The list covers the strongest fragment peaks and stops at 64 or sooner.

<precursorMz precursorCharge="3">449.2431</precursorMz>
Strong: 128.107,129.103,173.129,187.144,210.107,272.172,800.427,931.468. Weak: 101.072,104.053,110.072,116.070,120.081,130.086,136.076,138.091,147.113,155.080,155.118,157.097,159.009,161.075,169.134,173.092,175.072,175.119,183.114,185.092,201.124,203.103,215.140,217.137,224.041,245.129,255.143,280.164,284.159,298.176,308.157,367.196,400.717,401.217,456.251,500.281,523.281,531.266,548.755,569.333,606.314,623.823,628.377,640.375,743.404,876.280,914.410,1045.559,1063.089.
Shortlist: {"VTTLMGDKVEPR": 0.99}
Mods: none; Molecular formula: C57H100N16O19S; Calculated monoisotopic mass: 1344.7071 Da; Precursor mass error: +0.2 ppm; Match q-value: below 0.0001; Protein match: DNA topoisomerase 4 subunit B (parE, Q59192); Residues: 614-625; Species: Bacillus subtilis; Precursor neutral mass: 1344.707 Da; Residues whose order the peaks leave open: T3-L4
Marked peaks: 104.053: imm. M, 173.129: a2, 175.119: y1, 183.114: b2-18, 185.092: internal-TT-18, 187.144: internal-TL-28, 201.124: b2, 203.103: internal-TT, 215.140: internal-TL, 255.143: y2-17, 272.172: y2, 284.159: b3-18, 400.717: y7^2, 401.217: y3, 500.281: y4, 623.823: y11^2, 628.377: y5, 743.404: y6, 800.427: y7, 931.468: y8

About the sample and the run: Sample origin: Bacillus subtilis subsp. subtilis str. 168. The sample: strain: 168. Digestion was done with trypsin. Instrument: Q Exactive.